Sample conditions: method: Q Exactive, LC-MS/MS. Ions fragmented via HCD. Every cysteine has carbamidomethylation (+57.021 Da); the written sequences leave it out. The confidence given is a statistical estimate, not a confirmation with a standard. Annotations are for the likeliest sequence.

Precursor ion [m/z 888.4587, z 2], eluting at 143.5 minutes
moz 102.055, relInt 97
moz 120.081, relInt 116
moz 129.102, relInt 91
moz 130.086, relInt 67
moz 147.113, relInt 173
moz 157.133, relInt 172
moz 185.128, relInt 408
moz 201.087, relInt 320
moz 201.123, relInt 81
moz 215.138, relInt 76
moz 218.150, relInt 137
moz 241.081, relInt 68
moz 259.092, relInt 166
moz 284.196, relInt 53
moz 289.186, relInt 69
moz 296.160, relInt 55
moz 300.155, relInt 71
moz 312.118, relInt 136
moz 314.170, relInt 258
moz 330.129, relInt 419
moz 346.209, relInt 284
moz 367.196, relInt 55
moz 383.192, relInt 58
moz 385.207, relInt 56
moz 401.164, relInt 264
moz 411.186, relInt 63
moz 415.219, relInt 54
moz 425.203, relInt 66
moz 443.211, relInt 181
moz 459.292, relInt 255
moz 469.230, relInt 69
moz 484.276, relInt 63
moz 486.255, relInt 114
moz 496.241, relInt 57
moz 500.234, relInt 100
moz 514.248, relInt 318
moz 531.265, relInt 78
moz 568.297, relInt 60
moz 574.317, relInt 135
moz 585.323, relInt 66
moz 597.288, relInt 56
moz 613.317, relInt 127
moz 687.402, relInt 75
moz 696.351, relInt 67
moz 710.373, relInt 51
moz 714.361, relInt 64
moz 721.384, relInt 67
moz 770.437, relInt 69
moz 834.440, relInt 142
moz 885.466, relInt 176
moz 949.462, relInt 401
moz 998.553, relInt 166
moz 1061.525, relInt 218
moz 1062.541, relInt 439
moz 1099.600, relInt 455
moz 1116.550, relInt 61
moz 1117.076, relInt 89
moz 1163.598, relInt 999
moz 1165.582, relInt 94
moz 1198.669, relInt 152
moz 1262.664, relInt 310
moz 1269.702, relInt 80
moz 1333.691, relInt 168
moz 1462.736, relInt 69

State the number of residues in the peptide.
Residues: 17.

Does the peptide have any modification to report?
Yes. To report: oxidation on M10.

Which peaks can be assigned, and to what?
imm. E = 102.055, y1-18 = 129.102, y1-17 = 130.086, y1 = 147.113, a2 = 157.133, b2 = 185.128, int. AE = 201.087, y2-17 = 201.123, int. TL = 215.138, y2 = 218.150, int. EE-18 = 241.081, int. EE = 259.092, y3 = 289.186, b3-18 = 296.160, int. EAV = 300.155, int. AEE-18 = 312.118, b3 = 314.170, int. AEE = 330.129, y4 = 346.209, int. AEEA = 401.164, a4 = 415.219, b4-18 = 425.203, b4 = 443.211, y5 = 459.292, a5 = 486.255, b5-18 = 496.241, b5 = 514.248, y6 = 574.317, a6 = 585.323, b6 = 613.317, y7 = 687.402, b7-18 = 696.351, b7 = 714.361, y8-64 = 770.437, y8 = 834.440, y9-64 = 885.466, y9 = 949.462, y10-64 = 998.553, y10 = 1062.541, y11-64 = 1099.600, y11 = 1163.598, y12-64 = 1198.669, y12 = 1262.664, y13-64 = 1269.702, y13 = 1333.691, y14 = 1462.736

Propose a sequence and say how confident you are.
1. LAEEAVTLDM[Oxidation]LDLGAAK - confident

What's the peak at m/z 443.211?
The peak at m/z 443.211 belongs to b4, i.e. the first 4 residues (LAEE), charge 1+.

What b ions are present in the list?
b2, b3, b4, b5, b6 and b7.